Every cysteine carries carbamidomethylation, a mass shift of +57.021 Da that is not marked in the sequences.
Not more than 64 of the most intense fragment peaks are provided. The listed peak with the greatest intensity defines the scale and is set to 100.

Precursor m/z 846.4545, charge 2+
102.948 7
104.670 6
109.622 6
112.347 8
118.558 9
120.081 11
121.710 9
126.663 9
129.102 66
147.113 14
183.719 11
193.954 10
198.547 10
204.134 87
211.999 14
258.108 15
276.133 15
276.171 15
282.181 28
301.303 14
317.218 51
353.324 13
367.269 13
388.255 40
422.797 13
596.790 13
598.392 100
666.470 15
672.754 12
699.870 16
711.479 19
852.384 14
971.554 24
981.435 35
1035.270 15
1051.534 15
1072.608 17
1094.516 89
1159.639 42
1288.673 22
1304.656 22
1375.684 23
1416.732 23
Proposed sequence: KFQESTMELPIALGK
Confidence: 0.99
Mods: none | Monoisotopic mass: 1690.8964 Da | Share of listed intensity explained: 78% | Bonds covered: 12 of 14
Assigned peaks:
immonium F: 120.081
y1-H2O: 129.102
y1: 147.113
y2: 204.134
internal QE: 258.108
internal FQ: 276.133
b2: 276.171
internal PIA: 282.181
y3: 317.218
y4: 388.255
y6: 598.392
y13-H2O²⁺: 699.870
y7: 711.479
b7: 852.384
y9: 971.554
b8: 981.435
y10: 1072.608
b9: 1094.516
y11: 1159.639
y12: 1288.673
b11: 1304.656
b12: 1375.684
y13: 1416.732

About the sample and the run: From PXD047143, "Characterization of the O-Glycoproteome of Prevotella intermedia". This one is from Prevotella intermedia ATCC 25611 = DSM 20706. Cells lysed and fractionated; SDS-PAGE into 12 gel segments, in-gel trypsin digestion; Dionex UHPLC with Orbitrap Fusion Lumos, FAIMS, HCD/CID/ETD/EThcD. Experimental condition: strain: ATCC 25611. enzyme=trypsin. Note that the instrument was Orbitrap Fusion Lumos.